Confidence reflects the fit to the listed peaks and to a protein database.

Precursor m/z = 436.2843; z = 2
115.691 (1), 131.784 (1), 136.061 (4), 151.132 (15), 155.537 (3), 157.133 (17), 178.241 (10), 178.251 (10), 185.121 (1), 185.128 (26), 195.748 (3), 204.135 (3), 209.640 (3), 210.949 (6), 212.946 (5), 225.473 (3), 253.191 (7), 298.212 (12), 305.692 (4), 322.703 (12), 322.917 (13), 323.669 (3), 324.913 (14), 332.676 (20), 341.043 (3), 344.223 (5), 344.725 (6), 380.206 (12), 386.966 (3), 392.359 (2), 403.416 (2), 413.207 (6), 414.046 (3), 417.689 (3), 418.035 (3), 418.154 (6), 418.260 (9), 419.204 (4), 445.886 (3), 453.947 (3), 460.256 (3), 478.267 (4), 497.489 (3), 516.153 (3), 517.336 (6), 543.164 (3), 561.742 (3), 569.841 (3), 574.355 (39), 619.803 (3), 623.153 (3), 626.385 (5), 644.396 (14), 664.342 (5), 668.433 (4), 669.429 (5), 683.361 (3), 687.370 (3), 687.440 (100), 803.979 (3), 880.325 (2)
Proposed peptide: ALLGSLLGK
How sure: toss-up, 45%
Close rivals: AIILKEKG, long shot, 30%; LALGSVKAI, long shot, 15%
The fragments do not clearly separate these candidates.
Ion assignments (top candidate): [(157.13, "a2"), (185.13, "b2"), (204.14, "y2"), (298.21, "b3"), (344.22, "y7 2+"), (517.34, "y5"), (574.36, "y6"), (668.43, "b7"), (669.43, "y7-H2O"), (687.44, "y7")]

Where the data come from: Species of origin: Homo sapiens. Sample details: material: CD34-enriched hematopoietic progenitor cells from mobilized blood; clinical group: benign (no hematological malignancy); extract: HLA class I peptides (W6/32 immunoaffinity); method: nano-LC-MS/MS, Orbitrap Fusion Lumos, CID, positive. These are peptides measured without any protease digest. Method used for fragmentation: CID.